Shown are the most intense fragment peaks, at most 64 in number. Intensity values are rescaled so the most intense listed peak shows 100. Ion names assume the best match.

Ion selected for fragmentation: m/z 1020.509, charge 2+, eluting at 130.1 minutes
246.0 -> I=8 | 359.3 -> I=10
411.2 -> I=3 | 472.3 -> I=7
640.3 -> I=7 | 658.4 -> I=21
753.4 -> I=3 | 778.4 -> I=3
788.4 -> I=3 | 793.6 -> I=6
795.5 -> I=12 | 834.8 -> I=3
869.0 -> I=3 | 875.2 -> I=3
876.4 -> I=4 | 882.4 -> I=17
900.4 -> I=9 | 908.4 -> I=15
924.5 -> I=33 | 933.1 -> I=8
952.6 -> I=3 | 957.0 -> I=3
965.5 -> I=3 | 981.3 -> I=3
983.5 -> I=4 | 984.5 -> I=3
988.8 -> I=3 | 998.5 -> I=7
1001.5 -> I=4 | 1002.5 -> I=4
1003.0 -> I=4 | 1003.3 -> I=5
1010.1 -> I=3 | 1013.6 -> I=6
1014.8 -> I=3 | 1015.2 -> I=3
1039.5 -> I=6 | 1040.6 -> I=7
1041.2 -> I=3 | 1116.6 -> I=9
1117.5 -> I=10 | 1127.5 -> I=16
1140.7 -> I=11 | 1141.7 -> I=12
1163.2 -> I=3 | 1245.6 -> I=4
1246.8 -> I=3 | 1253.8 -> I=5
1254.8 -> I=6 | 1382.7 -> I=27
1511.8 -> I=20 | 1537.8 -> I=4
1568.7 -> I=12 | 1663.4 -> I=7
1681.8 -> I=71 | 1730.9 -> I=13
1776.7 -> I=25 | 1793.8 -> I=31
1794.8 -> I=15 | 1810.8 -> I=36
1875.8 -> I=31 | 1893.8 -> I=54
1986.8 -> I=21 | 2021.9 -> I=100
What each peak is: 246.0 = y2 | 472.3 = y4 | 795.5 = y6 | 924.5 = y7 | 1039.5 = y8 | 1140.7 = y9 | 1253.8 = y10 | 1511.8 = y12 | 1681.8 = y14 | 1810.8 = y15 | 900.4 = b8 | 1001.5 = b9 | 1116.6 = b10 | 1245.6 = b11 | 1568.7 = b13 | 1893.8 = b16 | 778.4 = y6-17 | 640.3 = b6-18 | 882.4 = b8-18 | 983.5 = b9-18 | 1776.7 = b15-18 | 1875.8 = b16-18 | 359.3 = y3 or b3 | 658.4 = y5 or b6 | 1382.7 = y11 or b12 | 1246.8 = b11+i
Hits:
#1 TQEGIEELTDEHWLLVK - confident, 99%
Intensity explained: 56%; Organism: Desulfobacula toluolica; Residues whose order the peaks leave open: T1-Q2, G4-I5, H12-W13

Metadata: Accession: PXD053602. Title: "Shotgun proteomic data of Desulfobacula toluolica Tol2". Taxon: Desulfobacula toluolica Tol2. The study compares proteomes of the sulfate-reducing bacterium Desulfobacula toluolica Tol2 grown on different organic substrates, as part of a comparative proteogenomic analysis of six Desulfobacteraceae members. Soluble proteins were analysed by gel-free shotgun proteomics for each substrate condition. Conditions of this sample: strain: Tol2; material: cells. The enzyme used for digestion was trypsin. Which instrument? Bruker Daltonics amaZon series. Fragment tolerance: 0.5 m/z.